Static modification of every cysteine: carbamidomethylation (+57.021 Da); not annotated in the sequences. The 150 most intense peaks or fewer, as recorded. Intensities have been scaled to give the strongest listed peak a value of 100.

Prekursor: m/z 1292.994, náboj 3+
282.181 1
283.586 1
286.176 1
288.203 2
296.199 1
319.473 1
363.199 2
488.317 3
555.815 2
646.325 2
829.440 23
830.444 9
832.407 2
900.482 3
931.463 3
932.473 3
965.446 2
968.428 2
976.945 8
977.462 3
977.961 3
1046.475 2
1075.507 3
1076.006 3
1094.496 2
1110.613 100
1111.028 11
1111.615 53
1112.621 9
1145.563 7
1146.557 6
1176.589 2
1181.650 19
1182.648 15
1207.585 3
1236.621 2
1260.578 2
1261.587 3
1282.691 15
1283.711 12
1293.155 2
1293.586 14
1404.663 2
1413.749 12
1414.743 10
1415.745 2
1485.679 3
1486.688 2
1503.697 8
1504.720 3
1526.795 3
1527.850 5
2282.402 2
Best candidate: LQGGFTGGNVDVDGSVSSQFLTALLMTAPLAPEDTVIR
Confidence: fairly high
Modifications: none; Molecular formula: C170H274N44O57S; Theoretical neutral mass: 3875.9615 Da; Bonds covered: 16 of 37; Protein: 3-phosphoshikimate 1-carboxyvinyltransferase (aroA, P0A6D4); Species: Escherichia coli; Order taken from the database: L1-N9, G14-S15, S17-L24, P29-L30, P32-D34, T35-V36, I37-R38
Peak assignments: APL internal 282.181; LTA internal 286.176; y2 288.203; y4 488.317; y10^2 555.815; y7 829.440; y7 iso1 830.444; b9 832.407; y8 900.482; b10 931.463; b10 iso1 932.473; b11 1046.475; y10 1110.613; y10 iso1 1111.615; y10 iso2 1112.621; b12 1145.563; b12 iso1 1146.557; y11 1181.650; y11 iso1 1182.648; b13 1260.578; b13 iso1 1261.587; y12 1282.691; b15 1404.663; y13 1413.749; y13 iso1 1414.743; y13 iso2 1415.745; b16-H2O 1485.679; b16-H2O iso1 1486.688; b16 1503.697; y14 1526.795

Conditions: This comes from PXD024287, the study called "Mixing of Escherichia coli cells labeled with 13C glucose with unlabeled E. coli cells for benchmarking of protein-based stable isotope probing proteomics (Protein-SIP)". Species: Escherichia coli. Sample conditions: strain: K-12; material: cell pellet; medium: M9 minimal medium with glucose. Proteins were cut into peptides with trypsin. Mass spectrometer: Q Exactive Plus. Fragmentation method: HCD.